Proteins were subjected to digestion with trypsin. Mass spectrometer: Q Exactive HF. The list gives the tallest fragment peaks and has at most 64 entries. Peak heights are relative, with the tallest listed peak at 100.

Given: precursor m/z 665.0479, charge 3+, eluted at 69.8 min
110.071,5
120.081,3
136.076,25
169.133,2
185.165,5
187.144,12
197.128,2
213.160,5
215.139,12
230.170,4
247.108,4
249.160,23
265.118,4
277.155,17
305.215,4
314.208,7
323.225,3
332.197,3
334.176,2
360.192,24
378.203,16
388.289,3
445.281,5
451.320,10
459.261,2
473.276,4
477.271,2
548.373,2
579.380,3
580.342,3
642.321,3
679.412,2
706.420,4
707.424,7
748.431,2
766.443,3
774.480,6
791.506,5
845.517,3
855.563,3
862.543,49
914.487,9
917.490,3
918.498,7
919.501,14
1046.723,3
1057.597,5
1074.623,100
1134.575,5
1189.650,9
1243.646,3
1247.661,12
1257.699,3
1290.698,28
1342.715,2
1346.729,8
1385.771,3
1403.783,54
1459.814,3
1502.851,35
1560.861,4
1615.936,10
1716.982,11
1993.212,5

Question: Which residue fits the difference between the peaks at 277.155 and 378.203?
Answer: The peaks are 101.048 apart, matching threonine (T) with residue mass 101.048.

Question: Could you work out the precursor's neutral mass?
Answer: M = (m/z − 1.00728) × 3 = 1992.122 Da.

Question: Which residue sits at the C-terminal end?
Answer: K, lysine.

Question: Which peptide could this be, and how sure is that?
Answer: LYTLVLTDPDAPSRK(+304.21)
Est. probability: 0.99
Competing matches: none found

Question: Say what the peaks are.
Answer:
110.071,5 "?"
120.081,3 "?"
136.076,25 "Imm-Y"
169.133,2 "?"
185.165,5 "LV-CO internal"
187.144,12 "TL-CO internal"
197.128,2 "TL-H2O internal"
213.160,5 "LV internal"
215.139,12 "TL internal"
230.170,4 "?"
247.108,4 "YT-H2O internal"
249.160,23 "a2"
265.118,4 "YT internal"
277.155,17 "b2"
305.215,4 "cleaved tag"
314.208,7 "TLV internal"
323.225,3 "?"
332.197,3 "?"
334.176,2 "?"
360.192,24 "b3-H2O"
378.203,16 "b3"
388.289,3 "?"
445.281,5 "?"
451.320,10 "y1"
459.261,2 "?"
473.276,4 "b4-H2O"
477.271,2 "YTLV internal"
548.373,2 "?"
579.380,3 "?"
580.342,3 "?"
642.321,3 "?"
679.412,2 "?"
706.420,4 "?"
707.424,7 "?"
748.431,2 "?"
766.443,3 "?"
774.480,6 "y4-NH3"
791.506,5 "y4"
845.517,3 "y5-NH3"
855.563,3 "?"
862.543,49 "y5"
914.487,9 "?"
917.490,3 "?"
918.498,7 "?"
919.501,14 "?"
1046.723,3 "?"
1057.597,5 "y7-NH3"
1074.623,100 "y7"
1134.575,5 "?"
1189.650,9 "y8"
1243.646,3 "?"
1247.661,12 "?"
1257.699,3 "?"
1290.698,28 "y9"
1342.715,2 "?"
1346.729,8 "?"
1385.771,3 "y10-H2O"
1403.783,54 "y10"
1459.814,3 "?"
1502.851,35 "y11"
1560.861,4 "?"
1615.936,10 "y12"
1716.982,11 "y13"
1993.212,5 "?"

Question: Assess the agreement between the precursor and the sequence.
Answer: By calculation the m/z is 665.0478, which means an error of +0.1 ppm.

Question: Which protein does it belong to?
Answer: Phosphatidylethanolamine-binding protein 1 (Pebp1, P31044), residues 63 to 77.

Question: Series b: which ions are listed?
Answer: b2 and b3.